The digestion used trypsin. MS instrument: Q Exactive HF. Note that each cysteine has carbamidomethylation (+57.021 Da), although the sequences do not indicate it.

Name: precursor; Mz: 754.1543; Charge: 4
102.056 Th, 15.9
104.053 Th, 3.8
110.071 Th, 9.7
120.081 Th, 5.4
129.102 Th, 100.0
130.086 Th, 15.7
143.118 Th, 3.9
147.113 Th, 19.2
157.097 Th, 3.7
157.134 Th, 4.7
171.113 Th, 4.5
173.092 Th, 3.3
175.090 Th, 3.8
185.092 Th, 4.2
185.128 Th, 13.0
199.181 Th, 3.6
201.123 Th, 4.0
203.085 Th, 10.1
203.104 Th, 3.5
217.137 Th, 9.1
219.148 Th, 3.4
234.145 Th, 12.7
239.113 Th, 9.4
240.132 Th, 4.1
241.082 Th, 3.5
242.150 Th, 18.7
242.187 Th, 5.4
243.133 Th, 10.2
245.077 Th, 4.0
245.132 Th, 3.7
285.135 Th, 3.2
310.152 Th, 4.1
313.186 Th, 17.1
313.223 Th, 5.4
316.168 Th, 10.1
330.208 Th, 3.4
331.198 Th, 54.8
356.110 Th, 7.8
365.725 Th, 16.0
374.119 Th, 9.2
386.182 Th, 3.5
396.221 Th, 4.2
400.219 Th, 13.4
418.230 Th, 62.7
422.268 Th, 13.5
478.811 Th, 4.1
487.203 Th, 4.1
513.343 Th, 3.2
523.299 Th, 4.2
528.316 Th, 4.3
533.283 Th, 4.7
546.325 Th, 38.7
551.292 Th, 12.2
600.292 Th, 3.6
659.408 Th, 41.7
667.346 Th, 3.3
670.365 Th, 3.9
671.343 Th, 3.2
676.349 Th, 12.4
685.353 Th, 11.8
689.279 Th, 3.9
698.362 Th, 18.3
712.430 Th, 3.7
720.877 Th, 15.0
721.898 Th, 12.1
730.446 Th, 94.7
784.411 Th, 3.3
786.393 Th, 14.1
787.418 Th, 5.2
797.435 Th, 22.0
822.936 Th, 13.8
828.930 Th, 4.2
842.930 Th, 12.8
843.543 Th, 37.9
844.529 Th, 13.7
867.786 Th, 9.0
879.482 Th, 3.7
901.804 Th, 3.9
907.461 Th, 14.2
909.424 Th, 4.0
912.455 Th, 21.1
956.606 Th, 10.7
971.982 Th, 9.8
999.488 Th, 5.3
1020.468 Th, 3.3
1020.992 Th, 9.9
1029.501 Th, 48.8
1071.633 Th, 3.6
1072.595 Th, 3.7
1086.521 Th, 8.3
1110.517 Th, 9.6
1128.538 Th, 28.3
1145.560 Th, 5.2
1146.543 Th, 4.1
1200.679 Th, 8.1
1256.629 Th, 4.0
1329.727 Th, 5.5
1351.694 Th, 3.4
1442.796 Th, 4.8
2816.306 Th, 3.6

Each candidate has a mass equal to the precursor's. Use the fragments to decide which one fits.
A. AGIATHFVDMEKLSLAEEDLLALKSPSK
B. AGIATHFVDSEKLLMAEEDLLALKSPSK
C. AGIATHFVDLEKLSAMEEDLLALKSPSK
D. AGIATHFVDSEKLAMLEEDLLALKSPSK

Answer: D
Matching the b and y ions to the spectrum gives 26 for A, 32 for B, 26 for C and 36 for D.

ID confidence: confident
Assigned peaks:
102.056	Imm-E
104.053	Imm-M
110.071	Imm-H
120.081	Imm-F
129.102	y1-18
130.086	y1-17
143.118	int GI-28
147.113	y1
157.097	y3-18^2
157.134	int IA-28
171.113	int GI
173.092	int AT
175.090	int AM-28
185.092	int SP
185.128	int IA
203.085	int AM
217.137	int ML-28
234.145	y2
239.113	int TH
242.150	b3
242.187	int KL
243.133	int LE
245.077	int ED
245.132	int ML
285.135	int HF
310.152	int ATH
313.186	b4
313.223	int KLA
316.168	int LAM
330.208	y6^2
331.198	y3
356.110	int EED-18
365.725	y7^2
374.119	int EED
386.182	int THF
396.221	b5-18
400.219	y4-18
418.230	y4
422.268	y8^2
478.811	y9^2
487.203	int LEED
523.299	a6
528.316	y5-18
533.283	b6-18
546.325	y5
551.292	b6
659.408	y6
670.365	a7
676.349	b13-18^2
685.353	b13^2
698.362	b7
712.430	y7-18
720.877	b14^2
721.898	y13^2
730.446	y7
786.393	b15^2
787.418	y14^2
797.435	b8
822.936	y15^2
842.930	b16^2
879.482	y16^2
907.461	b17^2
912.455	b9
956.606	y9
971.982	b18^2
999.488	b10
1020.992	b19-17^2
1029.501	b19^2
1071.633	y10
1110.517	b11-18
1128.538	b11
1200.679	y11
1256.629	b12
1329.727	y12
1351.694	b13-18
1442.796	y13